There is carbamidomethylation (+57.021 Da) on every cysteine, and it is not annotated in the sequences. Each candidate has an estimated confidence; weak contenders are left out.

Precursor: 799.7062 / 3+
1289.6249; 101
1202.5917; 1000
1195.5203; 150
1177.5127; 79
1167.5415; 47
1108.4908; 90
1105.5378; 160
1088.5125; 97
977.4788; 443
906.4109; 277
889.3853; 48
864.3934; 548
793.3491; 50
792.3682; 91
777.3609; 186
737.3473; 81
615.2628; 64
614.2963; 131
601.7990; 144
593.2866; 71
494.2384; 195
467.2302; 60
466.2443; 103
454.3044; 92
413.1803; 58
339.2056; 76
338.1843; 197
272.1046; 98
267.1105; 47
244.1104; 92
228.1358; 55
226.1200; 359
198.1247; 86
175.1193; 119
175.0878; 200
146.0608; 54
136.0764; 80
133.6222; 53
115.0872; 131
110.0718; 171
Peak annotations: y1 +R 175.12, y2 +Y 338.18, y3 +E 467.23, y4 +F 614.30, y5 +Y 777.36, y6 +S 864.39, y7 +L 977.48, y8 +Q 1105.54, y9 +P 1202.59, y9++ 601.80, y10 +S 1289.62, b2 +LN 228.14, b4 +EH 494.24, b7 +PSN 792.37, b8 +N 906.41, b9 +W[Oxidation] 1108.49, b10 +S 1195.52, y8-NH3 1088.51, y9-NH3++ 593.29, y11-H2O++ 737.35, b8-NH3 889.39, b10-H2O 1177.51, a4 466.24, internal-PQ-CO 198.12, internal-PQ 226.12, internal-EH 267.11, internal-PQL 339.21, internal-PSNN 413.18, immonium H 110.07, immonium Y 136.08
Assignment: LNEHPSNNW[Oxidation]SPQLSYFEYR (90%)
Mods: oxidation on W9; Chemical formula: C108H149N29O34; Theoretical neutral mass: 2396.0822 Da; Matched intensity: 86%; Taxon: Homo sapiens; Neutral mass: 2396.097 Da; Order not shown by the fragments: L1-N2, E3-H4, P5-N7

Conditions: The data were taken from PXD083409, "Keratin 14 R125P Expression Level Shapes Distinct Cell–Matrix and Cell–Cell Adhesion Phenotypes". Source organism: Homo sapiens. Sample conditions: material: integrin adhesion complexes from keratinocytes; time: 72 h culture; extract: DTBP-crosslinked integrin adhesion complex isolation, in-gel trypsin digestion. Peptides were produced with trypsin as the protease. Instrument used: Q Exactive HF.